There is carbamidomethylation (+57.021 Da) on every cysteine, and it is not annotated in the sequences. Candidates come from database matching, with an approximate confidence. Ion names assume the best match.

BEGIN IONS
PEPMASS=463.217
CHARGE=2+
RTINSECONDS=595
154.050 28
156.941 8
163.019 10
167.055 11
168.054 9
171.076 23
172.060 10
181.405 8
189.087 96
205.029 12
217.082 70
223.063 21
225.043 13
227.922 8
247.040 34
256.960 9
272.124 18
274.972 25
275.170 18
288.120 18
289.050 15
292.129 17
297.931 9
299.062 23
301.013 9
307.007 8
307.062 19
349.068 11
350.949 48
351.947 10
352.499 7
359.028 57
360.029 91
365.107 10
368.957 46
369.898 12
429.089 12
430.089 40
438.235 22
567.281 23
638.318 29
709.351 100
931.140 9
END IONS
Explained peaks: 189.087 = a2; 217.082 = b2; 272.124 = EAA internal; 275.170 = y2; 288.120 = b3; 438.235 = y3; 567.281 = y4; 638.318 = y5; 709.351 = y6
Interpretation: SEAAEYQK [confident]
Matched intensity: 37%
Bonds covered: 5 of 7
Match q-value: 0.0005
Neutral mass: 924.419 Da
Order taken from the database: S1-E2, Q7-K8

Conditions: The sample analysed here came from Nicotiana benthamiana. The sample: material: leaf; treatment: biotin labelling; time: 2 h; extract: streptavidin enrichment of biotinylated proteins. The proteins had been digested by trypsin. Acquisition details: instrument Q Exactive, fragmentation HCD.